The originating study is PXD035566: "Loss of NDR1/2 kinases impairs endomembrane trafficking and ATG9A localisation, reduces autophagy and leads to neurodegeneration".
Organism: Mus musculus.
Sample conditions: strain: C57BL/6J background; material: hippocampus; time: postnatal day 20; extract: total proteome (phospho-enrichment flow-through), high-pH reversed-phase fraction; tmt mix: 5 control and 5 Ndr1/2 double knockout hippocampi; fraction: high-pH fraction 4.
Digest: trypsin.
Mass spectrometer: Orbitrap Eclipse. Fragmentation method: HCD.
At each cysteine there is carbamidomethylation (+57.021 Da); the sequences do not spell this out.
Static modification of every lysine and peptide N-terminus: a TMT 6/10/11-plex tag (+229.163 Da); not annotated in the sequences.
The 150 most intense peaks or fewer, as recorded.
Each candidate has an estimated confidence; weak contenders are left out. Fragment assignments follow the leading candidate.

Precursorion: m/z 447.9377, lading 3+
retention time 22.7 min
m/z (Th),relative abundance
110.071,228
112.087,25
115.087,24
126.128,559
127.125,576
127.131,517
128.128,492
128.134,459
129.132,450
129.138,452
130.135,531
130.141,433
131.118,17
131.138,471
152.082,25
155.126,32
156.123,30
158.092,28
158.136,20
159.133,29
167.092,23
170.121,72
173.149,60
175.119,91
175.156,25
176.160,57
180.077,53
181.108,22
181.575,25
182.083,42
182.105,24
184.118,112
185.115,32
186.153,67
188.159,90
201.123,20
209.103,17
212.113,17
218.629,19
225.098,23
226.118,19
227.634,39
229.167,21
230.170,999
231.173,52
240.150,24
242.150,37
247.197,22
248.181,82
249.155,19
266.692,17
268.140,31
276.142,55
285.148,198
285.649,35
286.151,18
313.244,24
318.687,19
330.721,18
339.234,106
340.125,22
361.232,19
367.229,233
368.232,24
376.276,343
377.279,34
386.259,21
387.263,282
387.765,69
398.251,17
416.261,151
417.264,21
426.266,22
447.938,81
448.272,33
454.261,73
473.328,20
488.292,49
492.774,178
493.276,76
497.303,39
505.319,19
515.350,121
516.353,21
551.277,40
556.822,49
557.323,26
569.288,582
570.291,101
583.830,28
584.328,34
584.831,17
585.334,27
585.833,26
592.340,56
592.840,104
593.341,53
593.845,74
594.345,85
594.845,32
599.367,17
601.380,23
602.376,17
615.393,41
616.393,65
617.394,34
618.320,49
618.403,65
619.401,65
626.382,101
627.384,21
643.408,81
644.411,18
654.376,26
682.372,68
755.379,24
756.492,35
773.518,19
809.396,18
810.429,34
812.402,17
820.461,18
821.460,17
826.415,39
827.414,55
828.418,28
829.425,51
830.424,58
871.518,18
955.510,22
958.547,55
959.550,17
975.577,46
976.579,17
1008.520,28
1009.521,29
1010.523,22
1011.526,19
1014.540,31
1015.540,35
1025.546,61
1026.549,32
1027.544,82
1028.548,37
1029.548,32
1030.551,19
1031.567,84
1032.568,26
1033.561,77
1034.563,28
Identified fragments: [(376.276, "y1"), (266.692, "y2 2+"), (330.721, "y3 2+"), (773.518, "y4"), (387.263, "y4 2+"), (975.577, "y6"), (488.292, "y6 2+"), (367.229, "b1"), (184.118, "b1 2+"), (454.261, "b2"), (227.634, "b2 2+"), (569.288, "b3"), (285.148, "b3 2+"), (682.372, "b4"), (810.429, "b5"), (515.350, "y2-NH3"), (643.408, "y3-NH3"), (756.492, "y4-NH3"), (871.518, "y5-NH3"), (958.547, "y6-NH3"), (218.629, "b2-H2O 2+"), (551.277, "b3-H2O"), (276.142, "b3-H2O 2+"), (339.234, "a1"), (426.266, "a2"), (654.376, "a4"), (447.938, "precursor 3+"), (242.150, "int(LQ)"), (398.251, "int(LQR)"), (110.071, "imm(H)"), (112.087, "imm(R-NH3)"), (230.170, "tag ion"), (126.128, "reporter ion"), (127.125, "reporter ion"), (127.131, "reporter ion"), (128.128, "reporter ion"), (128.134, "reporter ion"), (129.132, "reporter ion"), (129.138, "reporter ion"), (130.135, "reporter ion"), (130.141, "reporter ion"), (131.138, "reporter ion"), (231.173, "tag ion 13C"), (285.649, "b3 2+ 13C"), (286.151, "b3 2+ 13C2"), (368.232, "b1 13C"), (377.279, "y1 13C"), (387.765, "y4 2+ 13C"), (448.272, "precursor 3+ 13C"), (516.353, "y2-NH3 13C"), (570.291, "b3 13C"), (644.411, "y3-NH3 13C"), (959.550, "y6-NH3 13C"), (976.579, "y6 13C")]
Match: HSDLQRK
How sure: 0.99
Elemental formula: C52[13C]8H102N16[15N]2O16; Calculated monoisotopic mass: 1340.7930 Da; Error: -1.3 ppm; Intensity explained: 71%; Bond coverage: 6 of 6; Organism: Mus musculus; Observed mass: 1340.791 Da; Order taken from the database: none